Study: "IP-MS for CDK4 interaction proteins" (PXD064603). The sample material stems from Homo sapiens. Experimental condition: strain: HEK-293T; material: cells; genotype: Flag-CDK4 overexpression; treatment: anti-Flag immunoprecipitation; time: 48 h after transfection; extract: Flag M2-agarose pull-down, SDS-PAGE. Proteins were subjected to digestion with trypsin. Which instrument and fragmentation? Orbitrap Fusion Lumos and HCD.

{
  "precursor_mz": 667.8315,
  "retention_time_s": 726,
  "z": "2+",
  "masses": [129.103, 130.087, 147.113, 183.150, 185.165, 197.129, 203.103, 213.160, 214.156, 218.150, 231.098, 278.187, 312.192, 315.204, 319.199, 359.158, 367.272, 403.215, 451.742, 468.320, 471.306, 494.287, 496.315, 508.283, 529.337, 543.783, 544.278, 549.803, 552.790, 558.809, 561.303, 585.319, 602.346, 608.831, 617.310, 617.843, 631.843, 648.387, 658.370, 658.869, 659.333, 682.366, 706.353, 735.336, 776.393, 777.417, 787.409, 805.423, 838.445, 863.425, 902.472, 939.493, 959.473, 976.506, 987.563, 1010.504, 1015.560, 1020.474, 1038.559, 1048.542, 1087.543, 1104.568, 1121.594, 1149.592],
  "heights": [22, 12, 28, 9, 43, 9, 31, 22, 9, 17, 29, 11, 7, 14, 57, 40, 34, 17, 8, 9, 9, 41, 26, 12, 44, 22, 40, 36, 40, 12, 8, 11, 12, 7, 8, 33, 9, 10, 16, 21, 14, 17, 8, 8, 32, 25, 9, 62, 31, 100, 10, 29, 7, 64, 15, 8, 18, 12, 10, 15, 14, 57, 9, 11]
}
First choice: TEQLSC[+71.0371]MRPAK (strong, 90%)
Mods: propionamide on C6
Molecular formula: C54H95N17O18S2
Intensity explained: 42%
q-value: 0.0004
From protein: Angiomotin (AMOT, Q4VCS5)
Order not fixed by the main ion series: none
Matched peaks: [(129.103, "y1-H2O+"), (130.087, "y1-NH3+"), (147.113, "y1+"), (203.103, "a2+"), (218.150, "y2+"), (231.098, "b2+"), (315.204, "y3+"), (359.158, "b3+"), (471.306, "y4+"), (543.783, "y9-H2O++"), (544.278, "y9-NH3++"), (552.790, "y9++"), (585.319, "y5-NH3+"), (602.346, "y5+"), (617.310, "y10++"), (776.393, "y6+"), (863.425, "y7+"), (976.506, "y8+"), (1087.543, "y9-NH3+"), (1104.568, "y9+")]